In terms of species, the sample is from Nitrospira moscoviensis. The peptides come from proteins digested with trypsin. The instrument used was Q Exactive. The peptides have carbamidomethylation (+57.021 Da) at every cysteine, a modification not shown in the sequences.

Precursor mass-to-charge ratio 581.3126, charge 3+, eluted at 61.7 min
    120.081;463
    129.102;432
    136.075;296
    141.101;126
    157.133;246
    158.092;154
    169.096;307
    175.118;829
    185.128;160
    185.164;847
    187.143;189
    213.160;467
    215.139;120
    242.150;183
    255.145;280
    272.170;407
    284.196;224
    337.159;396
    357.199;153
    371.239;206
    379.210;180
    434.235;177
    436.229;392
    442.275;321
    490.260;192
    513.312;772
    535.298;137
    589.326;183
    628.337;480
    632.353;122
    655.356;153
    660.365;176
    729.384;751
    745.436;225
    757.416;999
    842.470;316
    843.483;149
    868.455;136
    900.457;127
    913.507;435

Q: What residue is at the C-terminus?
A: Arginine (R)

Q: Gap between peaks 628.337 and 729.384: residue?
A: Gap 101.047: threonine (T), residue mass 101.048.

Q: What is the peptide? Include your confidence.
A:
1) VIAAASCGVAITDAAVPR: near certain, 99%

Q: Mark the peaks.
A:
175.118 → y1 +R
272.170 → y2 +P
371.239 → y3 +V
442.275 → y4 +A
628.337 → y6 +DA
729.384 → y7 +T
842.470 → y8 +I
913.507 → y9 +A
535.298 → y11(2+) +GV
213.160 → b2 +VI
284.196 → b3 +A
900.457 → b10
158.092 → y1-NH3
255.145 → y2-NH3
185.164 → a2
157.133 → internal IA-CO
185.128 → internal IA
187.143 → internal IT-CO
215.139 → internal IT
242.150 → internal AAV